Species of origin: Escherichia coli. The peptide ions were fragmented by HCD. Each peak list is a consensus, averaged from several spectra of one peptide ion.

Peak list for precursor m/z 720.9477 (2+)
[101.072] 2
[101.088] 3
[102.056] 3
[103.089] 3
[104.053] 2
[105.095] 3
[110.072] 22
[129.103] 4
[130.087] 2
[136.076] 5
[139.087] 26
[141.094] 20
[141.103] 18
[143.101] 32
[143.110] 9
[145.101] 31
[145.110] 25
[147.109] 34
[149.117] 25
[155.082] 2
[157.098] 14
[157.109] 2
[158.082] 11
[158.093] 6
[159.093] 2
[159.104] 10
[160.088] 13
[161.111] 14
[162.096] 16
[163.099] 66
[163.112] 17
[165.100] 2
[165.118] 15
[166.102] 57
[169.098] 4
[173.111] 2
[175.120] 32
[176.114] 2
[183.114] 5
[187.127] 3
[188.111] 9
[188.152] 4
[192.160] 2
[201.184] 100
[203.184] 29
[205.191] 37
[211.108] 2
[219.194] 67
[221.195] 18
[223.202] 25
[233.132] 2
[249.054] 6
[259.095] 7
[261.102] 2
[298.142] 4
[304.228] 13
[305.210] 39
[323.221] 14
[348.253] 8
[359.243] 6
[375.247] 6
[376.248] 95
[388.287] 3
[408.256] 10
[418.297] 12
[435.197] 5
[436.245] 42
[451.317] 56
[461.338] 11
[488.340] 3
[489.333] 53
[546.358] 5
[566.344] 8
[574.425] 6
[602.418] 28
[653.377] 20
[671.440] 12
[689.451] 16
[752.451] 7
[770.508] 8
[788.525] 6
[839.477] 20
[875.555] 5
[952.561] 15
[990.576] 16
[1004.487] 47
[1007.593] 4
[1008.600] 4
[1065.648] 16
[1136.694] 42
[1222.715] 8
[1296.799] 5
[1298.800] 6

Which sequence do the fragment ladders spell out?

Neutral mass 1439.881 Da (precursor m/z 720.9477, 2+).

y series, C-terminal end first, starting from the mass of water plus a proton (19.018):
y1 451.317: +432.299 = K(+304.21)
y2 566.344: +115.027 = D
y3 653.377: +87.033 = S
y4 752.451: +99.074 = V
y5 839.477: +87.026 = S
y6 952.561: +113.084 = L/I
y7 1065.648: +113.087 = L/I
Final y -> MH+: 375.24 = A with the terminal +304.21

Stepping through the b ions from the N-terminus, beginning from a proton (1.007):
b1 376.248: +375.241 = A with the terminal +304.21
b2 489.333: +113.085 = L/I
b3 602.418: +113.085 = L/I
b4 689.451: +87.033 = S
b5 788.525: +99.074 = V
b6 875.555: +87.030 = S
b7 990.576: +115.021 = D
Subtracting water and the last b ion from MH+: 432.30 = K(+304.21)

Peptide matched to the spectrum: [iTRAQ8plex]-ALLSVSDK[iTRAQ8plex], computed mass 1439.881 Da. The steps do not tell L from I, so the letters chosen there are not shown by the ladders.

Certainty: almost certain
Fragment assignments:
ion	m/z
intact tag	305.210
a1	348.253
b1	376.248
y1	451.317
a2	461.338
b2	489.333
y2	566.344
a3	574.425
b3	602.418
y3	653.377
b4-H2O	671.440
b4	689.451
y4	752.451
b5-H2O	770.508
b5	788.525
y5	839.477
b6	875.555
y6	952.561
b7	990.576
y7	1065.648